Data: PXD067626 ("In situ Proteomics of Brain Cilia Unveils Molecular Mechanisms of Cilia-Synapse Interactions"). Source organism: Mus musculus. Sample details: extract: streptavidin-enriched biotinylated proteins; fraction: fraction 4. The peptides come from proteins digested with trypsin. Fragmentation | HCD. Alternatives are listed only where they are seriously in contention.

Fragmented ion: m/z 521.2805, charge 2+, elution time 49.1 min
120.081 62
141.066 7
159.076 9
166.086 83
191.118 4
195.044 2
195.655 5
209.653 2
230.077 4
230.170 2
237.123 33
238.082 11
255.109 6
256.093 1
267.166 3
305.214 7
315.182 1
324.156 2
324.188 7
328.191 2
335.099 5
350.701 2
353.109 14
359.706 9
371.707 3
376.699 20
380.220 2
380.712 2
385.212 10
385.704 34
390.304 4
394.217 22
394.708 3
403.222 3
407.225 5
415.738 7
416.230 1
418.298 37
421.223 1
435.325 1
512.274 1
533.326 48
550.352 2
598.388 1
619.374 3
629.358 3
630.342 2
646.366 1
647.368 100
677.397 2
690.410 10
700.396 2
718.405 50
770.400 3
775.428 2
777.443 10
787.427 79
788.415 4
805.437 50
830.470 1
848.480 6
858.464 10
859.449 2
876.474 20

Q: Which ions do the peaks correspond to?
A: {"166.086": "y1", "237.123": "y2", "324.156": "y3", "418.298": "b1", "533.326": "b2", "647.368": "b3", "718.405": "b4", "805.437": "b5", "876.474": "b6", "629.358": "b3-H2O", "630.342": "b3-NH3", "700.396": "b4-H2O", "787.427": "b5-H2O", "788.415": "b5-NH3", "858.464": "b6-H2O", "859.449": "b6-NH3", "390.304": "a1", "619.374": "a3", "690.410": "a4", "777.443": "a5", "848.480": "a6", "512.274": "prec-H2O²⁺", "141.066": "int(AS-H2O)", "159.076": "int(AS)", "230.077": "int(DN)", "120.081": "immonium F", "305.214": "intact tag"}

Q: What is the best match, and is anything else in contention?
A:
#1 (+304.21)-LDNASAF - 99%

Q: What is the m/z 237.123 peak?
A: Assignment for m/z 237.123: y2, i.e. the last 2 residues (AF), charge 1+.

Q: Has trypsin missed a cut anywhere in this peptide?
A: The peptide contains none.

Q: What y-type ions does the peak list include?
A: y1, y2 and y3.